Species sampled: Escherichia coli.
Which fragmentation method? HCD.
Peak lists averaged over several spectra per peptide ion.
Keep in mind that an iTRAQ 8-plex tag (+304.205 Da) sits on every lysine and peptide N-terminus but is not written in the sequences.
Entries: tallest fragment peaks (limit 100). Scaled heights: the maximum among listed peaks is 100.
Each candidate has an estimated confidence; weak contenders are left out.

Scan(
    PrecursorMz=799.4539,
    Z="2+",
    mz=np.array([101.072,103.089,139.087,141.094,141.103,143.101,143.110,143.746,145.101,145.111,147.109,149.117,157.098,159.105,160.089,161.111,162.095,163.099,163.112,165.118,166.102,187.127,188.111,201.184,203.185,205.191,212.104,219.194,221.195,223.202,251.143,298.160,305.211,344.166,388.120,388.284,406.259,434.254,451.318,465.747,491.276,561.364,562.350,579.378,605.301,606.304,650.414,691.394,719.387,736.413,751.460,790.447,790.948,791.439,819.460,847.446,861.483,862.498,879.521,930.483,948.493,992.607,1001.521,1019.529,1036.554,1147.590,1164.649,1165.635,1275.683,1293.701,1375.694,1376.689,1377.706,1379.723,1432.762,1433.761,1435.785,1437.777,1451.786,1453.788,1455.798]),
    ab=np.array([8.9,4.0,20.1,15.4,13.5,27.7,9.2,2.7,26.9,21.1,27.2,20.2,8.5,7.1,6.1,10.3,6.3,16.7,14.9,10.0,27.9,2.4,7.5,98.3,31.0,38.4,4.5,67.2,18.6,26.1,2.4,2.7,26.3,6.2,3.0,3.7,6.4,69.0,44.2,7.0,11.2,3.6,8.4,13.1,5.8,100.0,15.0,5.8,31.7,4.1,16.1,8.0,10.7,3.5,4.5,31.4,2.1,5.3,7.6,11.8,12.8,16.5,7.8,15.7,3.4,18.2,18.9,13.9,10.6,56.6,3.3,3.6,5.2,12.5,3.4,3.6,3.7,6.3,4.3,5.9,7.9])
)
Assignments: y_1 = 451.32 | y_2 = 579.38 | y_3 = 650.41 | y_4 = 751.46 | y_5 = 879.52 | y_6 = 992.61 | y_8 = 1164.65 | b_1 = 434.25 | b_2 = 491.28 | b_3 = 606.30 | b_4 = 719.39 | b_5 = 847.45 | b_6 = 948.49 | b_7 = 1019.53 | b_8 = 1147.59 | y_2-H2O = 561.36 | y_2-NH3 = 562.35 | y_5-NH3 = 862.50 | b_6-H2O = 930.48 | b_7-H2O = 1001.52 | a_1 = 406.26 | a_4 = 691.39 | a_5 = 819.46 | parent-H2O++ = 790.45 | parent-NH3++ = 790.95 | imm Q = 101.07 | cleaved tag = 305.21 | parent-NH3++ isotope = 791.44 | y_8 isotope = 1165.64
Ranked matches:
#1 EGDIQTAQK, near certain, 99%
Modifications: only the fixed ones
Chemical formula: C54[13C]14H116N18[15N]2O23
Theoretical neutral mass: 1596.8933 Da
Matched intensity: 42%
Bond coverage: 8 of 8
From protein: N-acetylneuraminate lyase (nanA, P0A6L4)
Order not shown by the fragments: none